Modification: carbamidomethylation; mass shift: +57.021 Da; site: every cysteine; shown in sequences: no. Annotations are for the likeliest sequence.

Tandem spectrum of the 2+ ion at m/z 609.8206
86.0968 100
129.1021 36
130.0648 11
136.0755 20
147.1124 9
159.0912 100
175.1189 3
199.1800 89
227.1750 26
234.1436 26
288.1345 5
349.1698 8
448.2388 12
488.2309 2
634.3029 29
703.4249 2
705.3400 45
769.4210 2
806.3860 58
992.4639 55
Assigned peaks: immonium L/I 86.10, y1-H2O 129.10, y1 147.11, immonium W 159.09, a2 199.18, b2 227.18, y2 234.14, WT internal 288.13, y3 349.17, y4 448.24, y6 634.30, y7 705.34, y8 806.39, y9 992.46
Best match: LLWTAGEVDSK, 99%
Modifications: none | Calculated monoisotopic mass: 1217.6292 Da | Mass error: -2.1 ppm | Matched intensity: 94% | Bond coverage: 8 of 10 | Protein match: Glutamate dehydrogenase (gdhA, Q88Q23) | Protein positions: 392-402 | Species: Pseudomonas putida | Precursor neutral mass: 1217.627 Da | Order taken from the database: G6-E7

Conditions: The sample was obtained from Pseudomonas putida KT2440. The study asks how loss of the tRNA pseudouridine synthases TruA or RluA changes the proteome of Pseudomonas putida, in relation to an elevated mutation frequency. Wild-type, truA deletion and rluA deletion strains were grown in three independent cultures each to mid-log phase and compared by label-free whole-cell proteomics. Conditions of this sample: strain: PaW85 (KT2440 isogenic); material: whole cells; genotype: wild type; medium: M9 glucose + casamino acids; time: mid-log phase. Cleaved with trypsin. Acquisition was done on LTQ Orbitrap XL.